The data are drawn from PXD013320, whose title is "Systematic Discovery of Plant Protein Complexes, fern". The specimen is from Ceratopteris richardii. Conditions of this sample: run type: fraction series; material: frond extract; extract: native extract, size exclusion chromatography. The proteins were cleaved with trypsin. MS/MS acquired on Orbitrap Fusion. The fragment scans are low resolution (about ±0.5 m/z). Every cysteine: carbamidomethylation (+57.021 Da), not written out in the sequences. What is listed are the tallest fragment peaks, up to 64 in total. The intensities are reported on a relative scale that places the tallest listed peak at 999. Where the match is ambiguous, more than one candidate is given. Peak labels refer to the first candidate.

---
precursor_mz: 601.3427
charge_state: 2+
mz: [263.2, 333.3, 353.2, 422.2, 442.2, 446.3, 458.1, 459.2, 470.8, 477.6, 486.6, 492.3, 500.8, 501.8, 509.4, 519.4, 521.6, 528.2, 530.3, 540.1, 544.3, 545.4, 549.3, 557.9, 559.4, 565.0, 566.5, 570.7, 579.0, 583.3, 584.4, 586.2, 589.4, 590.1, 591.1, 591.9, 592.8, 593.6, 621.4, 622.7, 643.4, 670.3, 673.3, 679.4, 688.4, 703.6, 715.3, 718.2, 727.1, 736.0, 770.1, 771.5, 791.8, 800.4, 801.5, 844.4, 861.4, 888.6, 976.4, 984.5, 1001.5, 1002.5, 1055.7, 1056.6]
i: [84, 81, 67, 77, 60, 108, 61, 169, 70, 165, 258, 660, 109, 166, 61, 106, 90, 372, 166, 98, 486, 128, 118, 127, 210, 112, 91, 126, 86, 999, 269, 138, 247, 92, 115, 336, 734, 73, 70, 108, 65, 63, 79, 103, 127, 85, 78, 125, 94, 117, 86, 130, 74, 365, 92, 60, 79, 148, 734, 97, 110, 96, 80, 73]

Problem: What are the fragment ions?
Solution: 459.2 is y(4), 530.3 is y(5), 643.4 is y(6), 771.5 is y(7), 1001.5 is y(9), 559.4 is b(5), 984.5 is b(9), 1055.7 is b(10), 715.3 is a(7), 592.8 is p-H2O(2+)

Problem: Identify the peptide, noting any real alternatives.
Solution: ISTEQLAQIAK
Match confidence: 99%

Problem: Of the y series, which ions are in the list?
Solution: y4, y5, y6, y7 and y9.